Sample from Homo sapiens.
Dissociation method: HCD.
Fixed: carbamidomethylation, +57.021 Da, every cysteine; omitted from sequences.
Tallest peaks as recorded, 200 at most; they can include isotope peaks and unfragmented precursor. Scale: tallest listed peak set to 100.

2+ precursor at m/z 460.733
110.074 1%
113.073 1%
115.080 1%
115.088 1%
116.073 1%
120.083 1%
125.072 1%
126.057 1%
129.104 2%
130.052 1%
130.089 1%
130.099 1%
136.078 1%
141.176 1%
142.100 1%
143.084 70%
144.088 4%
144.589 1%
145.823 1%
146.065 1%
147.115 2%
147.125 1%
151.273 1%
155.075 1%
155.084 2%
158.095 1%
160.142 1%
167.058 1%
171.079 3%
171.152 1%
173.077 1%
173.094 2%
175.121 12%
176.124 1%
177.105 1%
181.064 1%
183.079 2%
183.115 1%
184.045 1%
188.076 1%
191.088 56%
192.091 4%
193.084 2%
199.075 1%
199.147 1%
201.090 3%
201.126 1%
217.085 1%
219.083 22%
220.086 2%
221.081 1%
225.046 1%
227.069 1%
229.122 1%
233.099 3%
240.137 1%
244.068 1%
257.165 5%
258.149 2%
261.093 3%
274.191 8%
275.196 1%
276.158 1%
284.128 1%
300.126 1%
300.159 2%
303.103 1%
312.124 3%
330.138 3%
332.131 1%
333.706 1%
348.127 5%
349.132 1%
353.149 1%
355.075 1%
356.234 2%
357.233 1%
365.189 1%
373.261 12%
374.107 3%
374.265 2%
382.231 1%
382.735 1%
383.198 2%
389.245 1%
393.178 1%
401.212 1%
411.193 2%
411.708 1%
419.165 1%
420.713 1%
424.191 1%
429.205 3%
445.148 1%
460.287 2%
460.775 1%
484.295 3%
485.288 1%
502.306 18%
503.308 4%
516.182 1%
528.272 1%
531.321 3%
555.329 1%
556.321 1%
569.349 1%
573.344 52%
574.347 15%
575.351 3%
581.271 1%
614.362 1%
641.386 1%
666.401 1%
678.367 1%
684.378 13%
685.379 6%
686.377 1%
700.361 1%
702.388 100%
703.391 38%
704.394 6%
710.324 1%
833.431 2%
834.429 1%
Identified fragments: 175.121 y1, 274.191 y2, 373.261 y3, 502.306 y4, 573.344 y5, 702.388 y6, 833.431 y7, 219.083 b2, 348.127 b3, 419.165 b4, 158.095 y1-NH3, 257.165 y2-NH3, 356.234 y3-NH3, 484.295 y4-H2O, 555.329 y5-H2O, 556.321 y5-NH3, 684.378 y6-H2O, 191.088 a2, 171.152 internal-VV-CO, 173.094 internal-EA-CO, 183.079 internal-EA-H2O, 199.147 internal-VV, 201.090 internal-EA, 201.126 internal-EV-CO, 229.122 internal-EV, 233.099 internal-ME-CO, 261.093 internal-ME, 300.159 internal-AEV, 332.131 internal-MEA, 429.205 internal-EAEV, 176.124 y1+i, 192.091 a2+i, 220.086 b2+i, 275.196 y2+i, 349.132 b3+i, 374.265 y3+i, 503.308 y4+i, 574.347 y5+i, 575.351 y5+2i, 685.379 y6-H2O+i, 686.377 y6-H2O+2i, 703.391 y6+i, 704.394 y6+2i, 834.429 y7+i
Assignment: SMEAEVVR
Confidence in the match: confident, 99%
Theoretical neutral mass: 919.4433 Da
Matched intensity: 75%
Bonds covered: 7 of 7
Species: Homo sapiens